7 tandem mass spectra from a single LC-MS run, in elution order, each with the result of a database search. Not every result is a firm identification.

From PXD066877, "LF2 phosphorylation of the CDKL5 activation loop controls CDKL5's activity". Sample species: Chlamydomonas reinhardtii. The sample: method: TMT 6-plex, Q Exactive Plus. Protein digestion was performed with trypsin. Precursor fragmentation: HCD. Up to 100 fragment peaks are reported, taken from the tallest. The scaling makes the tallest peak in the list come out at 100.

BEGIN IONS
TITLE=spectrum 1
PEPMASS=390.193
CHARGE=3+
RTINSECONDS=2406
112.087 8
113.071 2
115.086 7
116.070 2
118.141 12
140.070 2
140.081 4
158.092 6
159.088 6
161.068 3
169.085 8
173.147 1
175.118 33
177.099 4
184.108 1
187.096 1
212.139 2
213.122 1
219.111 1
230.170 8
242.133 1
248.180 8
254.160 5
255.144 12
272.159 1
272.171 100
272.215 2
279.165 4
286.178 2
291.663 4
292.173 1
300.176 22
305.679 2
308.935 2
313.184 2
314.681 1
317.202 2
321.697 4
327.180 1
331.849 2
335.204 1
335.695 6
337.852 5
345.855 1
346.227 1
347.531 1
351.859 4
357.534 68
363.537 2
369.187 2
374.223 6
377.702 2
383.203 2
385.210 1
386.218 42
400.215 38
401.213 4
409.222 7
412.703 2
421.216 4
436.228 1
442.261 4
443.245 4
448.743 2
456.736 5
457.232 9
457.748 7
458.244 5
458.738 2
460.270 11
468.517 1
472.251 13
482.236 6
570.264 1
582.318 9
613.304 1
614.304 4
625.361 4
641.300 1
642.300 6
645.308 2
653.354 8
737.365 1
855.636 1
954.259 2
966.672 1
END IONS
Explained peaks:
112.087 R-NH3 immonium
158.092 y1-NH3
175.118 y1
230.170 whole tag
254.160 y2-H2O
255.144 y2-NH3
272.171 y2
300.176 b4-H3PO4++
314.681 y5++
317.202 b1
335.695 b5-H3PO4++
346.227 a2
357.534 precursor-H3PO4+++
374.223 b2
377.702 y7-H3PO4++
383.203 y3-H2O
400.215 b6-H3PO4++
401.213 y3
443.245 b3-H3PO4
448.743 b7-H3PO4++
472.251 y4
Interpretation: (tmt)-SGS(ph)RAEPR (prob. 99%)
Modified residues: a TMT 6/10/11-plex tag on the N-terminus and phosphorylation on S3
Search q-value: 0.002

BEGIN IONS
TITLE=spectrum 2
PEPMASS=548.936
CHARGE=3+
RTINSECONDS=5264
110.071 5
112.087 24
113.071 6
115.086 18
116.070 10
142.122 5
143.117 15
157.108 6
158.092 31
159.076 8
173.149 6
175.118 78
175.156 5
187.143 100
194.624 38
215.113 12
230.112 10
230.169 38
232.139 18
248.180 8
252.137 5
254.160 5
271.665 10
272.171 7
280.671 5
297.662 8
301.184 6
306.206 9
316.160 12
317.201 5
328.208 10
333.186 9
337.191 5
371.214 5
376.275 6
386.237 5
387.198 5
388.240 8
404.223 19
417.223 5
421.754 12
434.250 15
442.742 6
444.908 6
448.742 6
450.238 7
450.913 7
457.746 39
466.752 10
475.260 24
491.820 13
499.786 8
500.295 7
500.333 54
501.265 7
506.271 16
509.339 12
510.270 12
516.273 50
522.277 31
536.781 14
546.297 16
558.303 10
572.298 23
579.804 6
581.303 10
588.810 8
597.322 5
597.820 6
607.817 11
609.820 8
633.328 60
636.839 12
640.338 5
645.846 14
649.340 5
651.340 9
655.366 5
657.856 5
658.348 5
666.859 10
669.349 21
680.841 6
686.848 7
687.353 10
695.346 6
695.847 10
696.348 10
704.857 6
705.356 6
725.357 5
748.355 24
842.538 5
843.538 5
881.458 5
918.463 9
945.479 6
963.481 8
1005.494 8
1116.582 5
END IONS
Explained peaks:
112.087 R-NH3 immonium
157.108 y1-H2O
158.092 y1-NH3
175.118 y1
215.113 y2-NH3
230.112 int SAA
230.169 whole tag
232.139 y2
271.665 b3-H3PO4++
316.160 y3-NH3
317.201 b1
333.186 y3
387.198 y4-NH3
404.223 y4
457.746 b7-H3PO4++
475.260 y5
501.265 b8-H3PO4++
516.273 precursor-H3PO4+++
536.781 b9-H3PO4++
546.297 y6
572.298 b10-H3PO4++
581.303 y12++
607.817 b11-H3PO4++
633.328 y7
686.848 b13-H3PO4++
687.353 b13-H3PO4++ 13C
748.355 y8
918.463 y10
1005.494 y11
Interpretation: (tmt)-SS(ph)RSGLDSAAATGR (prob. 80%); alternatively (tmt)-S(ph)SRSGLDSAAATGR (prob. 15%)
Same sequence; the site is what is uncertain.

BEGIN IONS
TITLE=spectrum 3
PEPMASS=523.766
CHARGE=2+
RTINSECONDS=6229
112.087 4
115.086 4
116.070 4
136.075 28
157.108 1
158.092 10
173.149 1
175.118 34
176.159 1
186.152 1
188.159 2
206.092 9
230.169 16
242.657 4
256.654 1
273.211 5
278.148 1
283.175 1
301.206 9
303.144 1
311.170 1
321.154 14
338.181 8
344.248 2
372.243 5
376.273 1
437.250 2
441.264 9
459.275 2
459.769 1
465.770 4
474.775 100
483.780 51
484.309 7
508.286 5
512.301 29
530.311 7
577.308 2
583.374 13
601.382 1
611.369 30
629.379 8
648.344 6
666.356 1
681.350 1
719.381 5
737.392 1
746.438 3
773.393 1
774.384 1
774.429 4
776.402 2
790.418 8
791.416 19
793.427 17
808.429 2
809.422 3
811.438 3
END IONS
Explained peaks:
112.087 R-NH3 immonium
136.075 Y immonium
157.108 y1-H2O
158.092 y1-NH3
175.118 y1
230.169 whole tag
273.211 a1
301.206 b1
321.154 y2-NH3
338.181 y2
344.248 a2
372.243 b2
437.250 y3
441.264 b3-H3PO4
474.775 precursor-H3PO4++
508.286 y4
512.301 b4-H3PO4
577.308 y5-H3PO4
611.369 b5-H3PO4
648.344 y6-H3PO4
774.429 b6-H3PO4
Interpretation: (tmt)-AAS(ph)AVYR (prob. 99%)
Modified residues: a TMT 6/10/11-plex tag on the N-terminus and phosphorylation on S3

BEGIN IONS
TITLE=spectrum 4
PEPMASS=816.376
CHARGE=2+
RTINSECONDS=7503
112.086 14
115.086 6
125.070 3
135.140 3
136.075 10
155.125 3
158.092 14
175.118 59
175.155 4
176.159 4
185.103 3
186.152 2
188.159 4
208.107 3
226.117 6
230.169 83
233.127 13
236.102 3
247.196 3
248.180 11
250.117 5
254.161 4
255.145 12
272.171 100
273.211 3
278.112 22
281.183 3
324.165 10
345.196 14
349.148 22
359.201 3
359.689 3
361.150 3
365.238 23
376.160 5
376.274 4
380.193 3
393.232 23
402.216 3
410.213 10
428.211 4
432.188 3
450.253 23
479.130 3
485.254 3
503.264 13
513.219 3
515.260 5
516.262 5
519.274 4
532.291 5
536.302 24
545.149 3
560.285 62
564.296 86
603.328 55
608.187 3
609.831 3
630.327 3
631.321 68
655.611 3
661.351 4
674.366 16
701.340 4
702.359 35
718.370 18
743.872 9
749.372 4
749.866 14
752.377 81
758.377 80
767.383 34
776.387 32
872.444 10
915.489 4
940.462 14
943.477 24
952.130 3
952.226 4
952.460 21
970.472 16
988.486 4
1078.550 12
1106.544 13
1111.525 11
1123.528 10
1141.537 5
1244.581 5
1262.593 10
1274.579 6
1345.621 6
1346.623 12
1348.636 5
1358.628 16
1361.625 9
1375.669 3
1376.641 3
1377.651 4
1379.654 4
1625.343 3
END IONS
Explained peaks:
112.086 R-NH3 immonium
136.075 Y immonium
158.092 y1-NH3
175.118 y1
226.117 int PGA
230.169 whole tag
254.161 y2-H2O
255.145 y2-NH3
272.171 y2
365.238 a1
380.193 int PGPGA
393.232 b1
450.253 b2
536.302 a3
564.296 b3
661.351 b4
701.340 b5-NH3
718.370 b5
767.383 precursor-H3PO4++
872.444 b7
915.489 a8
943.477 b8
970.472 y10-H3PO4
1078.550 a9
1106.544 b9
1141.537 y12-H3PO4
1262.593 b11-H3PO4
Interpretation: (tmt)-YGNPGPGAYSS(ph)PR (prob. 60%); alternatively (tmt)-YGNPGPGAYS(ph)SPR (prob. 35%)
Same sequence; the site is what is uncertain.

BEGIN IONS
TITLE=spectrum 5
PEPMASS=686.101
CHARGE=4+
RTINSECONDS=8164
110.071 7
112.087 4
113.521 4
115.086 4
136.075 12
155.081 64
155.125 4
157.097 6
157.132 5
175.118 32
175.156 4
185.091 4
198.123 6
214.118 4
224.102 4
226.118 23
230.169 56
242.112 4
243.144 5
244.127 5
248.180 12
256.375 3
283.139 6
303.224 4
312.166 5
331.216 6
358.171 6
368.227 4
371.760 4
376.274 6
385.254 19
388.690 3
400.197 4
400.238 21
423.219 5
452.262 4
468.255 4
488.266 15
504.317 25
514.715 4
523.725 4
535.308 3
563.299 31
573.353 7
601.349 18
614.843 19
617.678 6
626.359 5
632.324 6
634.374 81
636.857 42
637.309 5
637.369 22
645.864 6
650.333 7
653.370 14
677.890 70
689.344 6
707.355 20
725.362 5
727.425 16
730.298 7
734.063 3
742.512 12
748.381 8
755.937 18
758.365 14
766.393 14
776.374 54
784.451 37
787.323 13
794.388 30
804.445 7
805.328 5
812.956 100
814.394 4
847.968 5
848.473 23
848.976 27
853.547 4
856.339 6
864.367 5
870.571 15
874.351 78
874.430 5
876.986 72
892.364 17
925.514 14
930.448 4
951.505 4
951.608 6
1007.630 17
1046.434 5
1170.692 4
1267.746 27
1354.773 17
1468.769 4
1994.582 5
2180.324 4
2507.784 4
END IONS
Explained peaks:
110.071 H immonium
112.087 R-NH3 immonium
136.075 Y immonium
155.081 int PG
157.097 int GV
175.118 y1
185.091 int SP
214.118 int GGV
224.102 int GSP-H2O
226.118 int PGA
230.169 whole tag
242.112 int GSP
244.127 int GVS
283.139 int PGAG
303.224 a1
331.216 b1
368.227 y3-NH3
371.760 y4++
385.254 y3
400.238 b2-H3PO4
452.262 y9+++
504.317 y6++
563.299 b3-H3PO4
634.374 y8++
650.333 b4-H3PO4
677.890 y9++
707.355 b5-H3PO4
727.425 y10++
730.298 b4-H2O
742.512 y4
755.937 y11++
784.451 y12++
787.323 b5-H2O
794.388 b6-H3PO4
804.445 y13-NH3++
805.328 b5
812.956 y13++
848.473 y14++
848.976 y14++ 13C
853.547 y5-NH3
864.367 a6
870.571 y5
874.351 b6-H2O
876.986 y15++
892.364 b6
925.514 y16++
1007.630 y6
1046.434 b8
1170.692 y7
1267.746 y8
1354.773 y9
Interpretation: (tmt)-TS(ph)YSGSPGAGGGVSPYHQK(tmt)PLR (prob. 98%)
Modified residues: a TMT 6/10/11-plex tag on the N-terminus, phosphorylation on S2 and a TMT 6/10/11-plex tag on K19
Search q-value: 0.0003

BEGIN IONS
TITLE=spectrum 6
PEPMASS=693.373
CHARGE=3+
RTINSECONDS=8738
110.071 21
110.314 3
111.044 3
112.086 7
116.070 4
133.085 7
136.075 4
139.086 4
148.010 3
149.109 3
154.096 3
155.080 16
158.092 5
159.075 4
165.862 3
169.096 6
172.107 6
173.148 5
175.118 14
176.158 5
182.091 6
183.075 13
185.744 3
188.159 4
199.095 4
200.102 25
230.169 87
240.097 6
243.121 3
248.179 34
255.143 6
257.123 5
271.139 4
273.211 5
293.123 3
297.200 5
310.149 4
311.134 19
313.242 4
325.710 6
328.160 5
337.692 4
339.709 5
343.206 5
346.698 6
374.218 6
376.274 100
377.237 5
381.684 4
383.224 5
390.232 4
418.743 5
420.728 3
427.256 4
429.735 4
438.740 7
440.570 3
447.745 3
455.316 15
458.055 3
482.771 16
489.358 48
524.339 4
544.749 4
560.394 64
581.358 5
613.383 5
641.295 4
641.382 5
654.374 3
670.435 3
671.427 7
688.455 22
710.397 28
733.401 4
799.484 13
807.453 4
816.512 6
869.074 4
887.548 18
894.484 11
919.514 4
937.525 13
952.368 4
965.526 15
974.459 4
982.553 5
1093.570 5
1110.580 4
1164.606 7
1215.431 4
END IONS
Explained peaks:
155.080 int GP
159.075 a2
172.107 int AQ-CO
200.102 int AQ
230.169 whole tag
257.123 int QQ
271.139 int AQA
328.160 int QAQ
376.274 y1
447.745 b7-H3PO4++
455.316 int PK(tmt)
489.358 y2
560.394 y3
613.383 a4
641.382 b4
671.427 y4-NH3
688.455 y4
710.397 b5-H3PO4
799.484 y5-NH3
807.453 b6-H3PO4
816.512 y5
887.548 y6
894.484 b7-H3PO4
937.525 y13-H2O++
965.526 b8-H3PO4
974.459 b7-H2O
1093.570 b9-H3PO4
1164.606 b10-H3PO4
Interpretation: (ac)-SGPK(tmt)S(ph)PSAQAQQAIK(tmt) (prob. 98%)
Modified residues: acetylation on the N-terminus, a TMT 6/10/11-plex tag on K4, phosphorylation on S5 and a TMT 6/10/11-plex tag on K15
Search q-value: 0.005

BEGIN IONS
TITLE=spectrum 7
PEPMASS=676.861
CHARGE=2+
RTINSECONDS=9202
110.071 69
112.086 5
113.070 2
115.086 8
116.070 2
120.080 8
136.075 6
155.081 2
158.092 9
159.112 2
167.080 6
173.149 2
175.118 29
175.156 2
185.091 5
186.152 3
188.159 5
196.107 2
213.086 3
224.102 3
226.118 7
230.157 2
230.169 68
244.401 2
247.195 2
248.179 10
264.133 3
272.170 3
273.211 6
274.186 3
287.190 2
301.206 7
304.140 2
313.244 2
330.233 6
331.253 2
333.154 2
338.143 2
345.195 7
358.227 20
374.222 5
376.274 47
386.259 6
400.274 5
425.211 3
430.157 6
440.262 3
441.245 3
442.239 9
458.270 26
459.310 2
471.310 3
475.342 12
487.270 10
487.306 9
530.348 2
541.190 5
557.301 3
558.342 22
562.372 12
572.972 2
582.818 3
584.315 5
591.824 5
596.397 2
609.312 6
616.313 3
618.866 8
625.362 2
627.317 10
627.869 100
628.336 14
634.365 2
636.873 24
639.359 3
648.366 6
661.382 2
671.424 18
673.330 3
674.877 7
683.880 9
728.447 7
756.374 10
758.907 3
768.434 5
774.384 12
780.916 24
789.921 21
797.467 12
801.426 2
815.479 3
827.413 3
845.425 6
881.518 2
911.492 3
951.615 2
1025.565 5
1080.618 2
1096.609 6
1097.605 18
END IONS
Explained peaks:
112.086 R-NH3 immonium
158.092 y1-NH3
175.118 y1
230.169 whole tag
274.186 y2
287.190 b1
374.222 b2
440.262 y4-H2O
441.245 y4-NH3
458.270 y4
459.310 a3
487.306 b3
530.348 a4
558.342 b4
584.315 y6-H3PO4
627.869 precursor-H3PO4++
671.424 b5
728.447 b6
768.434 y8-H3PO4
797.467 b7-H3PO4
881.518 y9-H3PO4
1080.618 b10-H3PO4
Interpretation: (tmt)-GSLALGS(ph)PSVR (prob. 99%)
Modified residues: a TMT 6/10/11-plex tag on the N-terminus and phosphorylation on S7